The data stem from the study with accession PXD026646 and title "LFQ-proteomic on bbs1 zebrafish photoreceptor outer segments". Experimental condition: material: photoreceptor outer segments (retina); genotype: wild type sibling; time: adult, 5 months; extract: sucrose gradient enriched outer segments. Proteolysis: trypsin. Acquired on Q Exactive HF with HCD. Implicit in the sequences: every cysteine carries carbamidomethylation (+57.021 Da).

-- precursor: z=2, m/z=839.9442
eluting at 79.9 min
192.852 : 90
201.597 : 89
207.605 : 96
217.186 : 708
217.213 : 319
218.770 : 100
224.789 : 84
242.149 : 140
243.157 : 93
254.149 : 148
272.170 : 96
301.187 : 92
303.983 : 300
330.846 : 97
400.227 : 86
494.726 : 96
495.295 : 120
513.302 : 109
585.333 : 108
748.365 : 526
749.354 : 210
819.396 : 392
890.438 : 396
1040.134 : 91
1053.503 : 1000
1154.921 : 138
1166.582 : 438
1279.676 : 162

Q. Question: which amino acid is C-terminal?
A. That is arginine (R).

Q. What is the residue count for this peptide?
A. 15 residues.

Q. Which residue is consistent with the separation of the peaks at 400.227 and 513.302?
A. Observed difference: 113.075. Matching residue: leucine or isoleucine (L/I). Residue mass: 113.084.

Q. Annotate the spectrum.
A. 1053.503 y9, 748.365 y6, 1166.582 y10, 890.438 y8, 819.396 y7, 1279.676 y11, 254.149 b3-H2O, 242.149 int(LQ), 495.295 b5-H2O, 513.302 b5, 272.170 y2, 400.227 b4

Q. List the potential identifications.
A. GTLQLIYAAPYSEPR
Probability correct: 99%

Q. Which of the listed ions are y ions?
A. y2, y6, y7, y8, y9, y10 and y11.

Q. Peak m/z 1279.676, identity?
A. The ion y11 accounts for m/z 1279.676: the last 11 residues (LIYAAPYSEPR), charge 1+.